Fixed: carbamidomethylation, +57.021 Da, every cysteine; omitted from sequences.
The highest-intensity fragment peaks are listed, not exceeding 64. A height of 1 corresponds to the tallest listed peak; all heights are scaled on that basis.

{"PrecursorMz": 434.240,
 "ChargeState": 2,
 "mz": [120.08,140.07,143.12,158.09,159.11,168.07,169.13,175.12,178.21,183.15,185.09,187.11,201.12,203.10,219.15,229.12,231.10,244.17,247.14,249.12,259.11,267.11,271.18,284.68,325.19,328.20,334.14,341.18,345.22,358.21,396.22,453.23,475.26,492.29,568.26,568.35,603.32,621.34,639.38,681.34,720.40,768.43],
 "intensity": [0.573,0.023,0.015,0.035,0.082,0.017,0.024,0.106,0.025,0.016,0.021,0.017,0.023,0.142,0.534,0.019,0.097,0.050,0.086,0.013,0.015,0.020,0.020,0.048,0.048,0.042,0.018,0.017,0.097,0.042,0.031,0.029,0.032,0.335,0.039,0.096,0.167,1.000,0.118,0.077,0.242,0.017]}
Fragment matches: 120.08 is immonium F, 158.09 is y1-NH3+, 175.12 is y1+, 201.12 is int. VE-CO, 219.15 is a2+, 229.12 is int. VE, 247.14 is b2+, 271.18 is y2-NH3+, 328.20 is y3-NH3+, 334.14 is int. EFG, 345.22 is y3+, 475.26 is y4-NH3+, 492.29 is y4+, 603.32 is y5-H2O+, 621.34 is y5+, 720.40 is y6+
Candidate sequences: {"FVEFGLR": "98%"}
Modified residues: none | Chemical formula: C42H62N10O10 | Calculated monoisotopic mass: 866.4650 Da | Explained intensity: 74% | Organism: Trichoplusia ni | Order not shown by the fragments: G5-L6

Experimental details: Species in the dataset: Spodoptera frugiperda and Trichoplusia ni. Recorded for this sample: strain: High Five; material: cells; extract: tryptic peptides, high pH reversed-phase prefractionated; method: MaxQuant Andromeda peak list, HCD FTMS. The protein sample was treated with trypsin for digestion. Fragments with a clear isotope pattern were recalculated as singly charged ions.